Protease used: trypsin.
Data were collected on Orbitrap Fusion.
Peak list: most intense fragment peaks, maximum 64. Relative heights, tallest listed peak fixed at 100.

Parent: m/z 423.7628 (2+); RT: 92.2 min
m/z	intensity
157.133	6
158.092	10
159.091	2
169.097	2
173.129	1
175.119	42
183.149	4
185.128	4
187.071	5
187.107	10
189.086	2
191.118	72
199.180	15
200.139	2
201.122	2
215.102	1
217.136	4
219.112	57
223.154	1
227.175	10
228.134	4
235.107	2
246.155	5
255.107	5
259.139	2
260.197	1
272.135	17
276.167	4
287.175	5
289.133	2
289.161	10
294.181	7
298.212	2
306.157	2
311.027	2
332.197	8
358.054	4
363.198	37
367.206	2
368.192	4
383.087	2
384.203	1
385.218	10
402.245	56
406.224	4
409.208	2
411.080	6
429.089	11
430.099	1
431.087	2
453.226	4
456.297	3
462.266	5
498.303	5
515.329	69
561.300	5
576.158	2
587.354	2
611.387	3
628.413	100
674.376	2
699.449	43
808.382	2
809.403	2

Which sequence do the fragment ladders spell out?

Taking the precursor at m/z 423.7628 with its charge of 2+, we get a neutral mass of 845.511 Da.

Series: y; read from: C-terminus; start: water plus a proton (19.018):
y1 175.119: +156.101 = R
y2 289.161: +114.042 = N
y3 402.245: +113.084 = L/I
y4 515.329: +113.084 = L/I
y5 628.413: +113.084 = L/I
y6 699.449: +71.036 = A
Subtracting the last y ion from MH+: 147.07 = F

b series, N-terminal residue first, counted from a proton (1.007):
b2 219.112: +218.105 = a gap that could be A + F
b3 332.197: +113.085 = L/I

The peptide comes out as FALLLNR, calculated mass 845.512 Da. Telling L from I takes more than these masses.

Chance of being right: 0.99
Annotation: 175.119 y1, 289.161 y2, 402.245 y3, 515.329 y4, 628.413 y5, 699.449 y6, 219.112 b2, 332.197 b3, 158.092 y1-NH3, 272.135 y2-NH3, 385.218 y3-NH3, 498.303 y4-NH3, 611.387 y5-NH3, 191.118 a2, 157.133 int(AL-CO), 185.128 int(AL), 199.180 int(LL-CO), 200.139 int(LN-CO), 227.175 int(LL), 228.134 int(LN), 298.212 int(ALL)